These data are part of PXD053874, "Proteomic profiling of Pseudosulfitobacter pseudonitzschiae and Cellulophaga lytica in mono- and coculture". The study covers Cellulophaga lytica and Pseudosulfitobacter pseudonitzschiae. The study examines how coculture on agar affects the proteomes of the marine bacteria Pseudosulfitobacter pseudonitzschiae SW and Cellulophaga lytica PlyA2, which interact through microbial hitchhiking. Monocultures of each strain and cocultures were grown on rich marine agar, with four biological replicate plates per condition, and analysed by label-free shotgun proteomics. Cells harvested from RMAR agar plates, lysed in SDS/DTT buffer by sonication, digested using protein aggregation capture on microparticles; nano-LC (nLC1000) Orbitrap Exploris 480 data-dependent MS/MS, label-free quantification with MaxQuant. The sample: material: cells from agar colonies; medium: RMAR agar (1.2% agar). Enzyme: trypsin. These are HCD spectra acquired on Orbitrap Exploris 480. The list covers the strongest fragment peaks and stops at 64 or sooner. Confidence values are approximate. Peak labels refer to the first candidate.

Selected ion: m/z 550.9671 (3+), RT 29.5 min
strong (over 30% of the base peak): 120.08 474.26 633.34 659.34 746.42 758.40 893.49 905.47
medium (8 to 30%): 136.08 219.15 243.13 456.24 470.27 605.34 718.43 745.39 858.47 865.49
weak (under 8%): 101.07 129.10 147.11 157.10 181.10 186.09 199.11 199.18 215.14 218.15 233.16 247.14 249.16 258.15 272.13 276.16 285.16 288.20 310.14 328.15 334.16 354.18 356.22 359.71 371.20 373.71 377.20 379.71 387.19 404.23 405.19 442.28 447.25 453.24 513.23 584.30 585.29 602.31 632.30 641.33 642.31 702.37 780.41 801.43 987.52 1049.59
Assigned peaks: 147.11: y1 +K; 276.16: y2 +E; 377.20: y3 +T; 474.26: y4 +P; 602.31: y5 +Q; 659.34: y6 +G; 758.40: y7 +V; 379.71: y7^2; 905.47: y8 +F; 453.24: y8^2; 272.13: b2 +DR; 371.20: b3 +V; 470.27: b4 +V; 633.34: b5 +Y; 746.42: b6 +I; 373.71: b6^2; 893.49: b7 +F; 447.25: b7^2; 129.10: y1-H2O; 258.15: y2-H2O; 456.24: y4-H2O; 584.30: y5-H2O; 585.29: y5-NH3; 641.33: y6-H2O; 642.31: y6-NH3; 354.18: b3-NH3; 442.28: a4; 605.34: a5; 718.43: a6; 865.49: a7; 157.10: internal VG; 181.10: internal PT-H2O; 186.09: internal GQ; 199.11: internal PT; 219.15: internal FV-CO; 247.14: internal FV; 285.16: internal VGQ; 310.14: internal PTE-H2O; 328.15: internal PTE; 101.07: imm(Q); 120.08: imm(F); 136.08: imm(Y)
Best hit: DRVVYIFVGQPTEK, 99%
Chemical formula: C76H119N19O22; Mass error: +1.1 ppm; Explained intensity: 90%; Bond coverage: 12 of 13; From protein: Biopolymer transport protein ExbD/TolR (Celly_1829, F0RC18); Precursor neutral mass: 1649.879 Da